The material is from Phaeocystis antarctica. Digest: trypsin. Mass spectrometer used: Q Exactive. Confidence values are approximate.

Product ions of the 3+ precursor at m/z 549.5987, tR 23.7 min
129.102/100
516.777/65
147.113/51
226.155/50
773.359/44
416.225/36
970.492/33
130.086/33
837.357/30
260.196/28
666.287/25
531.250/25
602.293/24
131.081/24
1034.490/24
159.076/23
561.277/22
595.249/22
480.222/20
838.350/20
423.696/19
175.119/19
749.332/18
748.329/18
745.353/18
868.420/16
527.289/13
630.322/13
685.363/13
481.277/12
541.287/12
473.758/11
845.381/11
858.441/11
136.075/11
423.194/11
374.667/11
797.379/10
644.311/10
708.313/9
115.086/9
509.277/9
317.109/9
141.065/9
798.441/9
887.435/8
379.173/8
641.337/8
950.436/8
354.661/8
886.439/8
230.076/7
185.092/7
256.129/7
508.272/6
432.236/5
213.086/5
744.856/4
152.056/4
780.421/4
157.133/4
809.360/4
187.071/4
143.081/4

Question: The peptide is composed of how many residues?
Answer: 17 residues long.

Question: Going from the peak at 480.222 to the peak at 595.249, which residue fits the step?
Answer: Gap: 115.027 | Match: aspartate (D) | Residue mass: 115.027

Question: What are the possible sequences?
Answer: {"ASGGDPKPSALADTGM(+15.99)R": "99%"}

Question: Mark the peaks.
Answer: 131.08 [a2+] | 141.07 [b2-H2O+] | 159.08 [b2+] | 175.12 [y1+] | 379.17 [y3+] | 416.23 [y4-CH4SO+] | 480.22 [y4+] | 531.25 [y5-CH4SO+] | 595.25 [y5+] | 630.32 [y12++] | 666.29 [y6+] | 744.86 [y15++] | 797.38 [b9+] | 868.42 [b10+] | 970.49 [y10-CH4SO+] | 1034.49 [y10+]